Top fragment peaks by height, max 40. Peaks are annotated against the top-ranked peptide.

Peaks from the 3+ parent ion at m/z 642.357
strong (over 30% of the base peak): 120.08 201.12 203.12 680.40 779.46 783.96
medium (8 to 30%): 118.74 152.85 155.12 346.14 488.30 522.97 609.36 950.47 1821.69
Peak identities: 120.08 immonium F; 488.30 y9++; 609.36 y5; 680.40 y6; 779.46 y7; 950.47 b8
Putative peptide: VFQEEIFGPVVALTTFK, 90%
Monoisotopic mass: 1924.0346 Da
Share of listed intensity explained: 41%
Bond coverage: 4 of 16
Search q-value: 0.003
Species: Cellulophaga lytica
Order taken from the database: V1-G8, P9-V10, L13-K17

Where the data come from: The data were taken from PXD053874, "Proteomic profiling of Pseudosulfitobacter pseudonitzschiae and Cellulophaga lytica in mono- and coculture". Species in the dataset: Cellulophaga lytica and Pseudosulfitobacter pseudonitzschiae. Experimental condition: material: cells from agar colonies; medium: RMAR agar (1.2% agar). The peptides come from proteins digested with trypsin. MS/MS on Orbitrap Exploris 480, fragmentation by HCD.